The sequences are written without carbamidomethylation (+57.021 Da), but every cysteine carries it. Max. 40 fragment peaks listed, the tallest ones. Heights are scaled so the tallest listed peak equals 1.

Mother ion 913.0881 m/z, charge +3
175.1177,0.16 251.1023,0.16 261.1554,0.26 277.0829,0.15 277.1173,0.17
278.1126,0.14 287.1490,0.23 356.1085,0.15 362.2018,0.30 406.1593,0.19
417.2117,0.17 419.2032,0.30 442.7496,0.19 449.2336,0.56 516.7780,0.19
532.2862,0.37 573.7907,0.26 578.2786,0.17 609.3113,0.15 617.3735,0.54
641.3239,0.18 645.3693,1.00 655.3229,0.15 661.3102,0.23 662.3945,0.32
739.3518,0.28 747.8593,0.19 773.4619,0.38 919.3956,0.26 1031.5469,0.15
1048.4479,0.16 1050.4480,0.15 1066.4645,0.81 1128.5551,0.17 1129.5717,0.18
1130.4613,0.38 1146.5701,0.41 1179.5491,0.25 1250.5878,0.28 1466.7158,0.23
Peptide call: FRDLLKEEDYNAIFEEM(ox)ESTNK
Assignment confidence: high, 99%
PTMs: oxidation on M17
Chemical formula: C119H181N29O43S
Calculated monoisotopic mass: 2736.2589 Da
Organism: Flavobacterium johnsoniae
Measured neutral mass: 2736.242 Da
Residues the ladder does not order: F1-D3, N11-A12, F14-M17, N21-K22
Fragment ions:
b5 645.3693
y9-64 1066.4645
y4 449.2336
a5 617.3735
b9 1146.5701
y9 1130.4613
b6 773.4619
b4 532.2862
y3 362.2018
b3 419.2032
b12-17^2 739.3518
y11-64 1250.5878
b9^2 573.7907
y8-64 919.3956
y2 261.1554
y10-64 1179.5491
b2-17 287.1490
y6-64 661.3102
b7-18^2 442.7496
int FEE 406.1593
b12^2 747.8593
b9-18 1128.5551
int FE 277.1173
y5 578.2786
b8 1031.5469
int EM(ox) 277.0829
b10^2 655.3229
int YN 278.1126

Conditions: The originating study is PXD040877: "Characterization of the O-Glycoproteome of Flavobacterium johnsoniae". Taxonomy: Flavobacterium johnsoniae UW101. Experimental condition: strain: UW101; material: soluble fraction; extract: SDS-PAGE gel bands, trypsin digest. For digestion, trypsin was used. Acquired on Orbitrap Fusion Lumos.